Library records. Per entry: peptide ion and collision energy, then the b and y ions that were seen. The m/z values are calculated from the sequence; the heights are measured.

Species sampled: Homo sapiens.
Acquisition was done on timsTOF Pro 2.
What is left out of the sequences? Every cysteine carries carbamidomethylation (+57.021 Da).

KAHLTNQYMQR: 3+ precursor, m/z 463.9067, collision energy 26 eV
303.178 162 y2
337.198 236 b3
397.219 216 b7++
434.218 999 y3
450.282 74 b4
551.330 142 b5
597.281 932 y4
665.373 169 b6
725.340 67 y5
839.383 74 y6

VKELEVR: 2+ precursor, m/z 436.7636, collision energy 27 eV
274.187 999 y2
357.213 856 b3
516.314 489 y4
645.357 693 y5
773.452 469 y6

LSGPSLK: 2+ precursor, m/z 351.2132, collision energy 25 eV
258.145 408 b3
260.197 999 y2
347.229 295 y3
444.282 760 y4
501.303 915 y5
588.335 844 y6

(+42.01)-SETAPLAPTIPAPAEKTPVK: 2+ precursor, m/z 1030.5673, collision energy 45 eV
259.092 336 b2
343.234 448 y3
360.140 384 b3
431.177 999 b4
444.282 160 y4
528.230 200 b5
641.314 232 b6
701.419 168 y6
712.351 424 b7
869.509 88 y8
940.546 88 y9
1037.599 424 y10
1150.683 112 y11
1348.783 288 y13
1419.821 456 y14
1629.957 184 y16

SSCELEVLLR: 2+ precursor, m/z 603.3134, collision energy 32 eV
288.203 144 y2
335.102 95 b3
401.287 320 y3
464.145 230 b4
500.355 688 y4
577.229 103 b5
629.398 810 y5
706.271 63 b6
742.482 999 y6
805.340 248 b7
871.525 194 y7
1031.555 185 y8

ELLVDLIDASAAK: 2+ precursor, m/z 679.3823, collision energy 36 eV
243.134 346 b2
356.218 282 b3
376.219 307 y4
447.256 474 y5
562.283 679 y6
675.367 359 y7
788.451 141 y8
903.478 999 y9
1002.547 423 y10

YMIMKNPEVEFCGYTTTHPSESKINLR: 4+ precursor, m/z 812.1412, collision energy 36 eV
295.111 999 b2
402.246 419 y3
408.195 967 b3
504.238 537 b8++
515.330 537 y4
522.296 494 y9++
539.236 333 b4
553.772 473 b9++
590.825 354 y10++
618.294 376 b10++
641.349 344 y11++
667.331 473 b5
691.828 118 b11++
691.873 537 y12++
730.457 226 y6
742.397 784 y13++
781.374 118 b6
823.928 333 y14++
852.439 537 y15++
932.455 440 y16++
946.532 505 y8
1005.989 677 y17++
1007.469 118 b8
1043.584 730 y9
1070.510 398 y18++
1106.537 129 b9
1120.044 430 y19++
1180.643 376 y10
1233.092 440 y21++
1235.580 569 b10
1281.691 258 y11
1290.113 236 y22++

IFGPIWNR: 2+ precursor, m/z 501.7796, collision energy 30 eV
475.241 415 y3
588.325 247 y4
685.378 999 y5
742.399 653 y6
889.468 307 y7

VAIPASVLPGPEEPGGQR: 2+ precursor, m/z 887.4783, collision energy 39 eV
303.178 118 y2
381.250 191 b4
452.287 279 b5
514.273 264 y5
539.319 333 b6
638.387 431 b7
643.316 397 y6
751.471 235 b8
772.358 127 y7
869.411 235 y8
926.433 186 y9
1023.485 999 y10
1131.641 127 b12
1136.569 127 y11
1235.638 196 y12
1322.670 137 y13
1393.707 211 y14
1414.758 54 b15
1490.760 215 y15

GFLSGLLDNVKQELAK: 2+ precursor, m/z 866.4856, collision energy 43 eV
331.234 818 y3
405.213 318 b4
460.277 711 y4
462.235 363 b5
575.319 999 b6
688.403 151 b7
716.430 379 y6
815.499 333 y7
929.541 166 y8
1044.568 166 y9
1157.652 726 y10
1327.758 454 y12
1401.737 151 b13
1414.790 363 y13

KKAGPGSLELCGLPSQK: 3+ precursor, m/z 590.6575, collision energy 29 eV
362.203 445 y3
395.200 815 y7++
434.748 293 b9++
451.742 315 y8++
459.256 999 y4
491.290 228 b10++
571.305 152 b11++
572.340 423 y5
599.816 130 b12++
626.362 445 b7
629.362 836 y6
656.358 261 b13++
693.358 413 y13++
739.446 391 b8
789.392 358 y7
868.489 619 b9
902.476 261 y8
981.573 413 b10
1031.519 380 y9
1198.625 239 b12